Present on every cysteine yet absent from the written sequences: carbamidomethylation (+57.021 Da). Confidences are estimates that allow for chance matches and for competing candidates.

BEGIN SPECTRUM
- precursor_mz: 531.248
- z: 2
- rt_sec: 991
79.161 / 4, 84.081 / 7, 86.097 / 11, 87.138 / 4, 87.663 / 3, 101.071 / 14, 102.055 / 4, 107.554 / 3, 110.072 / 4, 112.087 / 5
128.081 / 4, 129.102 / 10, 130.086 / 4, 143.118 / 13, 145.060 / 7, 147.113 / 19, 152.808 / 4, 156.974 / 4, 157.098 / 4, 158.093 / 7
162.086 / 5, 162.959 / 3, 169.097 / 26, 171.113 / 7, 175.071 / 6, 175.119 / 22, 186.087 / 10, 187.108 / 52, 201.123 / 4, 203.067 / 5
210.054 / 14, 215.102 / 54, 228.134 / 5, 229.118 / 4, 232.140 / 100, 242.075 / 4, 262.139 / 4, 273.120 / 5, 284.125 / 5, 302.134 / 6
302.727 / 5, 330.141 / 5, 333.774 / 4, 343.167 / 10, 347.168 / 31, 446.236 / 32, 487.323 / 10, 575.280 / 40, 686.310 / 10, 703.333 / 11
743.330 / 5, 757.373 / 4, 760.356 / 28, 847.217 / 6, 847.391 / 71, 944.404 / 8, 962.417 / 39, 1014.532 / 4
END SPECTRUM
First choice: VDSGQEVDGR
Probability correct: 0.99
Modified residues: none
Formula: C41H68N14O19
Intensity explained: 75%
Neutral mass: 1060.481 Da
Order not fixed by the main ion series: none
What each peak is:
- Imm-Q, 101.071
- Imm-E, 102.055
- Imm-R-NH3, 112.087
- internal SG, 145.060
- y1-NH3, 158.093
- internal DS-CO, 175.071
- y1, 175.119
- internal GQ, 186.087
- a2, 187.108
- internal EV-CO, 201.123
- internal DS, 203.067
- b2, 215.102
- internal EV, 229.118
- y2, 232.140
- internal SGQ, 273.120
- b3-H2O, 284.125
- b3, 302.134
- y3-NH3, 330.141
- y6-H2O++, 343.167
- y3, 347.168
- y4, 446.236
- y5, 575.280
- y6-NH3, 686.310
- y6, 703.333
- y7-NH3, 743.330
- y7, 760.356
- y8, 847.391
- y9-H2O, 944.404
- y9, 962.417

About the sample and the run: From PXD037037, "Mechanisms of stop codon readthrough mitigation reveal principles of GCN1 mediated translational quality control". Species in the dataset: Caenorhabditis elegans and Homo sapiens. Enzyme used for proteolysis: trypsin. Spectra were acquired by HCD fragmentation; the instrument was Q Exactive HF.